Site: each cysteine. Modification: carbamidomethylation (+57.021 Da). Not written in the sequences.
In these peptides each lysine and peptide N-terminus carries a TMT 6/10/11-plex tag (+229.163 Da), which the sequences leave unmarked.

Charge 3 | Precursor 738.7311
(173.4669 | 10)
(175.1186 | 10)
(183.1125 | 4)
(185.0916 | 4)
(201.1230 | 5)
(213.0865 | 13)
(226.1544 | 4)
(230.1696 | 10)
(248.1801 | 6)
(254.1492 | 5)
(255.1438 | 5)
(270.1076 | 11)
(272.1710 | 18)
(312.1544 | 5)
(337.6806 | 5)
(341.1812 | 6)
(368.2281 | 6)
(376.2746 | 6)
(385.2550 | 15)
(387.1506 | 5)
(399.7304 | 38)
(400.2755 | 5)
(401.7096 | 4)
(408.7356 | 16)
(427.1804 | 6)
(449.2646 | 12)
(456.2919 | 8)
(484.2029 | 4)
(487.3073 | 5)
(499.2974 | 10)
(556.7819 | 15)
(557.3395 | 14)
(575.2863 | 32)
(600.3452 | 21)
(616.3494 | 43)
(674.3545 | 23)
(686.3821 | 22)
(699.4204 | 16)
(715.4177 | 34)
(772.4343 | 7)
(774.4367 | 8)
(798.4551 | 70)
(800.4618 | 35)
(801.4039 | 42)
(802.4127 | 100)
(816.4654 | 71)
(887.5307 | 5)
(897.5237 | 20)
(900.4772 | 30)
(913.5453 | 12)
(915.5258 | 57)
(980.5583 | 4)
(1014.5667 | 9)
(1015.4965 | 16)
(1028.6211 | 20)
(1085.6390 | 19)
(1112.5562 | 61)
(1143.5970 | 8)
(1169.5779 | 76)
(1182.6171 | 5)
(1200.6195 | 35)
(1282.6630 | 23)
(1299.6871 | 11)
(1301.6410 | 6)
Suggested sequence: TQ[+0.9840]DVQIVGDDLTVTNPLR
Reliability: 0.95
Calculated mass: 2213.1742 Da | Precursor error: -1.2 ppm | Explained intensity: 38% | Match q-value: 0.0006 | Protein: Enolase (CTHT_0067300, G0SGR6) | Organism: Chaetomium thermophilum | Precursor neutral mass: 2213.171 Da | Order taken from the database: T1-D3, P16-L17
Ions assigned:
ion	m/z
y1	175.12
tag ion	230.17
y3-17	368.23
y3	385.26
internal VGDD	387.15
y4	499.30
b3	575.29
y5	600.35
b4	674.35
y6	699.42
y7	800.46
b5	802.41
y8	913.55
b7	1014.57
y10	1143.60
b9-17	1169.58
y11-18	1182.62
y11	1200.62
y12-17	1282.66
y12	1299.69
b10	1301.64

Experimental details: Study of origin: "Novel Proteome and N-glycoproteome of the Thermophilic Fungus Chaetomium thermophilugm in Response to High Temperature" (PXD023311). Sample organism: Thermochaetoides thermophila. The sample: strain: CGMCC 3.17990; material: mycelium; medium: CCM medium; time: 3 days growth; temperature: 30, 50 and 55 °C mixed in one TMT set; fraction: 9. Digestion of the proteins employed trypsin. Recorded with HCD fragmentation (instrument: Q Exactive Plus).